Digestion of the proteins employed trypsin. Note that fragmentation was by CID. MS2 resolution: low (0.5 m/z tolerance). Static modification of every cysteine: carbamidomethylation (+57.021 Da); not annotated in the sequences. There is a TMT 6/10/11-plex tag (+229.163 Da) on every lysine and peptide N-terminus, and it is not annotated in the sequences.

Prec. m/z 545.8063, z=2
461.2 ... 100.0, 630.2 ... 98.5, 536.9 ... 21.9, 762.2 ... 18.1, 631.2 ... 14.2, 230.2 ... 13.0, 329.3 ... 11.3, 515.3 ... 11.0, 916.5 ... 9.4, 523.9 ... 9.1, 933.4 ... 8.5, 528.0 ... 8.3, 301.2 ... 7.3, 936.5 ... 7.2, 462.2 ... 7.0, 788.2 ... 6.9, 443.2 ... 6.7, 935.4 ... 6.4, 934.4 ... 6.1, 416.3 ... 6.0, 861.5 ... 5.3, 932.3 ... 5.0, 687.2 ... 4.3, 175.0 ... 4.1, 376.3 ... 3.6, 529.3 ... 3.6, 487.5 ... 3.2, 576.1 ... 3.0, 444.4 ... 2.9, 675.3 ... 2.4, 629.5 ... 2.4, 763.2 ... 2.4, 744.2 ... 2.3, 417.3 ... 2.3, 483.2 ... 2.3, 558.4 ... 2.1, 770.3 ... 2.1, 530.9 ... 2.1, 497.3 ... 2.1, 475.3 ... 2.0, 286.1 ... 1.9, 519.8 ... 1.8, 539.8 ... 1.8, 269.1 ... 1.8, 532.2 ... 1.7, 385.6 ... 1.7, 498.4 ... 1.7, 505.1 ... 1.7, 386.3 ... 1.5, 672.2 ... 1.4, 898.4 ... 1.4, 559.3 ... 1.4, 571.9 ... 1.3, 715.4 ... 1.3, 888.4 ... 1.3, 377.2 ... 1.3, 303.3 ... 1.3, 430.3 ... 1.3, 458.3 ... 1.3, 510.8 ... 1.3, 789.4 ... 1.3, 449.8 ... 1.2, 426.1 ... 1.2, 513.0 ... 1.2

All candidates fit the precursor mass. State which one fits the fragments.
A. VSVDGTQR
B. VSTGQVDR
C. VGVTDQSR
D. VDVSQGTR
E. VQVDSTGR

Answer: A, VSVDGTQR. Ion matches (b and y): 13 for A, 6 for B, 7 for C, 7 for D and 4 for E.

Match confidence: firm
Labelled peaks: y1 175.0 | y4 461.2 | y5 576.1 | y6 675.3 | y7 762.2 | b1 329.3 | b2 416.3 | b3 515.3 | b4 630.2 | b5 687.2 | b6 788.2 | b7 916.5 | y4-18 443.2 | y7-18 744.2 | b3-18 497.3 | b6-18 770.3 | a1 301.2 | precursor-18^2+ 536.9 | b2 13C 417.3 | y4 13C 462.2 | b4 13C 631.2 | y7 13C 763.2 | b6 13C 789.4